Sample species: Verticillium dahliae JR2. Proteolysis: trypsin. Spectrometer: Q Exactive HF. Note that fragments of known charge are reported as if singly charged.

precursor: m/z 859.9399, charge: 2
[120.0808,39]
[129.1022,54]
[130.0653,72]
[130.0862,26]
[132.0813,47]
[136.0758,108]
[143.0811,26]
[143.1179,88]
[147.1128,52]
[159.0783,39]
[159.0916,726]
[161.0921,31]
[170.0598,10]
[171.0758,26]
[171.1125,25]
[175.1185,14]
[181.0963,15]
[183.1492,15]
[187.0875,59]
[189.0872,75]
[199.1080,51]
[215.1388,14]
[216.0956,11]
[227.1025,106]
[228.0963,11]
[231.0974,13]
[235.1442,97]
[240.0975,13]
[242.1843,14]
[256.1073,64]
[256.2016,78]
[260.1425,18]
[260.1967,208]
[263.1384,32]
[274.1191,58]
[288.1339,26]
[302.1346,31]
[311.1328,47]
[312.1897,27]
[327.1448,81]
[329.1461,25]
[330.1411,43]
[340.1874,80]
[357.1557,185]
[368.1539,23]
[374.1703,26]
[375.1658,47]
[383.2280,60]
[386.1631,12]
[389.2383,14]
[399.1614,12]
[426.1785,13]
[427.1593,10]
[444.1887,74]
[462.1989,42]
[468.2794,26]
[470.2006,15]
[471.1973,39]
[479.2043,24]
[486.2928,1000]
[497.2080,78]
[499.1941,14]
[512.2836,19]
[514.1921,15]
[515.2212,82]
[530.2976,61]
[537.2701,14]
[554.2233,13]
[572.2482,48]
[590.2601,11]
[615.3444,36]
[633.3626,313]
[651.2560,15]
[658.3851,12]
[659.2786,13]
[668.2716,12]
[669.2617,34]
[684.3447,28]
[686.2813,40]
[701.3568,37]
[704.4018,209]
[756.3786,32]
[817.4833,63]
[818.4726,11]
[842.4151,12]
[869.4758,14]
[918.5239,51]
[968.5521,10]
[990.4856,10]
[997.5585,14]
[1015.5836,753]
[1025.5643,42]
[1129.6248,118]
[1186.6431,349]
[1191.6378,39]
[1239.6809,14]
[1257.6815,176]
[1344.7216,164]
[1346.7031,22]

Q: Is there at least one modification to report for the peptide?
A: None.

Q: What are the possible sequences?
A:
  STWSAGNPTLAFPELK: 99%

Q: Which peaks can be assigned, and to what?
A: y1 +K (147.1128), y2 +L (260.1967), y3 +E (389.2383), y4 +P (486.2928), y5 +F (633.3626), y6 +A (704.4018), y7 +L (817.4833), y8 +T (918.5239), y9 +P (1015.5836), y10 +N (1129.6248), y11 +G (1186.6431), y12 +A (1257.6815), y13 +S (1344.7216), b2 +ST (189.0872), b3 +W (375.1658), b4 +S (462.1989), b6 +AG (590.2601), y1-H2O (129.1022), y1-NH3 (130.0862), y2-H2O (242.1843), y4-H2O (468.2794), y5-H2O (615.3444), y12-H2O (1239.6809), b2-H2O (171.0758), b3-H2O (357.1557), b4-H2O (444.1887), b5-H2O (515.2212), b6-H2O (572.2482), b7-H2O (686.2813), a2 (161.0921), int SA (159.0783), int PT-CO (171.1125), int PT-H2O (181.0963), int PT (199.1080), int TL (215.1388), int PE (227.1025), int WS-H2O (256.1073), int WS (274.1191), int TW (288.1339), int PTL (312.1897), int SAGN (330.1411), int PEL (340.1874), int FPE (374.1703), int PTLA (383.2280), int PTLAF (530.2976), F immonium (120.0808), W immonium (159.0916)

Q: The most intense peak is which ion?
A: The peak at m/z 486.2928 comes from y4, that is, the last 4 residues (PELK), charge 1+.

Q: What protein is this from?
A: Synaptobrevin homolog YKT6 (VDGE_08948, A0A444S5G4), residues 137 to 152; it is shared, with other genes numbering 1.